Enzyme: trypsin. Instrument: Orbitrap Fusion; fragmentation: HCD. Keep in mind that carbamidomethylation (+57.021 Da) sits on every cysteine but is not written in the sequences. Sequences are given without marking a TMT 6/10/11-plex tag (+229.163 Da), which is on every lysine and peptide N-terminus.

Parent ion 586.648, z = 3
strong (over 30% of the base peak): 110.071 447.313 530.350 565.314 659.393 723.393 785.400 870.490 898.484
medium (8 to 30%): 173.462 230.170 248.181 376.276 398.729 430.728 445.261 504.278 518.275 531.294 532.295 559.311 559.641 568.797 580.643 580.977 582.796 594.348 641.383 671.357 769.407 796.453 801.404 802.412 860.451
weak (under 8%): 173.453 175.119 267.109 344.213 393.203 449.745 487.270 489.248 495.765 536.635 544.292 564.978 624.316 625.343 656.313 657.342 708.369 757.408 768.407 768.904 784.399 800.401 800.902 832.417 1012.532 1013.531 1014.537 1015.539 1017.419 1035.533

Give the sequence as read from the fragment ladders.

The neutral mass calculated from the precursor m/z 586.648 and charge 3+ is 1756.922 Da.

Stepping through the y ions from the C-terminus, beginning from water plus a proton (19.018):
y1 376.276: +357.258 = K(+229.16)
y2 447.313: +71.037 = A
y3 594.348: +147.035 = M(+15.99)
y4 723.393: +129.045 = E
y5 860.451: +137.058 = H
End of the y ladder to MH+: 897.48 = residues not identified by this step

From a start of one proton (1.007), the b ions read from the N-terminal end:
b1 344.213: +343.206 = N with the terminal +229.16
b2 445.261: +101.048 = T
b4 671.357: +226.096 = tentatively E + P, order unknown
b5 785.400: +114.043 = N
b6 898.484: +113.084 = L/I
b7 1035.533: +137.049 = H

The steps fix NT[gap 226.096]NLHEM[Oxidation]AK, where a mass stands for residues that they leave open. L = Leu or Ile.

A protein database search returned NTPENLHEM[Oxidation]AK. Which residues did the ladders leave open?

PE weighs 226.095, for the gap of 226.096.
Calculated mass 1756.918 Da; observed 1756.922 Da.

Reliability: very strong, 99%
Fragment matches: {"Imm-H": 110.071, "whole tag": 230.170, "internal-HE": 267.109, "b1": 344.213, "y1": 376.276, "y5-CH4SO 2+": 398.729, "y5 2+": 430.728, "b2": 445.261, "y2": 447.313, "y6 2+": 487.270, "b7 2+": 518.275, "y3-CH4SO": 530.350, "y7 2+": 544.292, "p-CH4SO 3+": 565.314, "p-H2O 3+": 580.643, "p-NH3 3+": 580.977, "b8 2+": 582.796, "y3": 594.348, "y9-CH4SO 2+": 625.343, "b9 2+": 656.313, "y9 2+": 657.342, "y4-CH4SO": 659.393, "b4": 671.357, "y4": 723.393, "a5": 757.408, "b5": 785.400, "y5-CH4SO": 796.453, "y5": 860.451, "a6": 870.490, "b6": 898.484, "b7": 1035.533}